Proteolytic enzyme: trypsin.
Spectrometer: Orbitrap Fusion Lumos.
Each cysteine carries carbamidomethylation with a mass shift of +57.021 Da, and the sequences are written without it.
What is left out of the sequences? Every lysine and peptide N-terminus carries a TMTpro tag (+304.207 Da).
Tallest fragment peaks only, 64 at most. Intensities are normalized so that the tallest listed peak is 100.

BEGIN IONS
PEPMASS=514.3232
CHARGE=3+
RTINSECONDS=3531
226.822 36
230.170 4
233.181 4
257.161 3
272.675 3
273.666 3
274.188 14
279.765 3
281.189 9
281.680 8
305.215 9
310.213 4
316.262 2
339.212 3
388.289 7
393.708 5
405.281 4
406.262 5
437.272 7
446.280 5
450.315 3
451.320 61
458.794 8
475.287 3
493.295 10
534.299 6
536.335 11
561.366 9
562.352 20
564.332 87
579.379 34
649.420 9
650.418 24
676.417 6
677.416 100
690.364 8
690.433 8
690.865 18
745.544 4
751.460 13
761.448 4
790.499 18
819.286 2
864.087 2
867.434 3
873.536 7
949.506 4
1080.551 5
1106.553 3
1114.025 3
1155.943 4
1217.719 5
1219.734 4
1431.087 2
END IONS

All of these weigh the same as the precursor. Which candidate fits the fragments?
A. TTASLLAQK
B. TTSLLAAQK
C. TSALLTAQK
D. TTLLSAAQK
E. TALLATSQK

The answer is C, TSALLTAQK.

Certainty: 0.99
Assigned peaks: 451.320 y1 +K; 579.379 y2 +Q; 650.418 y3 +A; 751.460 y4 +T; 406.262 b1 +T; 493.295 b2 +S; 564.332 b3 +A; 677.416 b4 +L; 790.499 b5 +L; 561.366 y2-18; 562.352 y2-17; 281.680 y2-17(2+); 475.287 b2-18; 873.536 b6-18; 536.335 a3; 649.420 a4; 305.215 whole tag